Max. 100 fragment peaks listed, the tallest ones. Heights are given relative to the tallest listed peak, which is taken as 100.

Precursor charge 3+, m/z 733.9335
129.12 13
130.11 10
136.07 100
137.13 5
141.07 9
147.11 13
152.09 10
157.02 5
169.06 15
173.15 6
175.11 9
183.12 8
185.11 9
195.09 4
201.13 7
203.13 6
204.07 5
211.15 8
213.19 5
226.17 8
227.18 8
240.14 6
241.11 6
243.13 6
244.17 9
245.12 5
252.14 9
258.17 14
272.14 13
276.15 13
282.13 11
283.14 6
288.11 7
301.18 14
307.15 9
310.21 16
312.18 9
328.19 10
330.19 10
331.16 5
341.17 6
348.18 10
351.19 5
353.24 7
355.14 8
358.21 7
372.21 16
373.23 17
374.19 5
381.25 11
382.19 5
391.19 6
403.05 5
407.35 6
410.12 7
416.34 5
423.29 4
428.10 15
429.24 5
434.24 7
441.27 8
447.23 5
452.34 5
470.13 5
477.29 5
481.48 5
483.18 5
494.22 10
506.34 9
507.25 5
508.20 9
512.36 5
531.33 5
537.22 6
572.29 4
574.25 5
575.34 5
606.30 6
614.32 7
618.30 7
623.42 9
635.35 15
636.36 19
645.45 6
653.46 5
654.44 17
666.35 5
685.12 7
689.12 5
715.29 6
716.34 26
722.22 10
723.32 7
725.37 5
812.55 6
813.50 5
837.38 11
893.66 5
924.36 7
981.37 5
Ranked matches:
1. APLVAS(+79.97)DSSS(+79.97)SGGSDSEDDEK - 15%
2. APLVAS(+79.97)DSS(+79.97)SSGGSDSEDDEK - 10%
3. APLVASDSSS(+79.97)S(+79.97)GGSDSEDDEK - 10%
4. APLVASDS(+79.97)SS(+79.97)SGGSDSEDDEK - 10%
Peak annotations for the first candidate:
y1-H2O: 129.12
a2: 141.07
y1: 147.11
b2: 169.06
y2-H2O: 258.17
y2: 276.15
b3: 282.13
b4: 381.25
y3: 391.19
b5-H2O: 434.24
b5: 452.34
y4: 506.34
y5: 635.35
b7-H3PO4: 636.36
b7-H2O: 716.34
y6: 722.22
y7: 837.38
y8: 924.36
y9: 981.37

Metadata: Species: Mus musculus. Note that the instrument was Orbitrap Fusion Lumos. Expect fragment mass errors of up to 0.5 m/z.